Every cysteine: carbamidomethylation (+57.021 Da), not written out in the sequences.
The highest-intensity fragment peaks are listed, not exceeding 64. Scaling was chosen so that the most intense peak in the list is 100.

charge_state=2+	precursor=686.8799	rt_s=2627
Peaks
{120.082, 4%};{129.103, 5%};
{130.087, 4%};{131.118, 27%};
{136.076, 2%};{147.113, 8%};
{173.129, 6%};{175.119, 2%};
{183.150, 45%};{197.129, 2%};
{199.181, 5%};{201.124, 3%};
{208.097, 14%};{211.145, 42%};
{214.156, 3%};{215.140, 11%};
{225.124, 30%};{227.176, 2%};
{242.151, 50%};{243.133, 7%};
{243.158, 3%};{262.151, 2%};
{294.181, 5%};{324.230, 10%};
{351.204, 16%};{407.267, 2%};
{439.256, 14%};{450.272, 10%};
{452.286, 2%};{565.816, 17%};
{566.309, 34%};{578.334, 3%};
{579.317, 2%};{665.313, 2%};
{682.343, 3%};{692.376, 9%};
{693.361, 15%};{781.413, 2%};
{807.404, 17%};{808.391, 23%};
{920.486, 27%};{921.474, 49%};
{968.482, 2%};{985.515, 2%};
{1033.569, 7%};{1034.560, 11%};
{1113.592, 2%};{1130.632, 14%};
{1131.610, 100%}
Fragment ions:
  147.113 y1 +K
  294.181 y2 +F
  351.204 y3 +G
  450.272 y4 +V
  578.334 y5 +Q
  693.361 y6 +N[Deamidated]
  808.391 y7 +D
  921.474 y8 +L
  1034.560 y9 +L
  1131.610 y10 +P
  566.309 y10++
  242.151 b2 +LQ
  452.286 b4 +PL
  129.103 y1-H2O
  130.087 y1-NH3
  1113.592 y10-H2O
  225.124 b2-NH3
  214.156 a2
  183.150 internal PL-CO
  199.181 internal LL-CO
  211.145 internal PL
  227.176 internal LL
  324.230 internal PLL
  439.256 internal PLLD
  682.343 internal PLLDN[Deamidated]Q
  120.082 immonium F
Proposed peptide: LQPLLDN[Deamidated]QVGFK
Est. probability: 60%
Other candidates: LQPLLDNQ[Deamidated]VGFK, 40%
Precursor neutral mass: 1371.745 Da

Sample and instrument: This one is from Homo sapiens. The spectra were recorded with HCD fragmentation.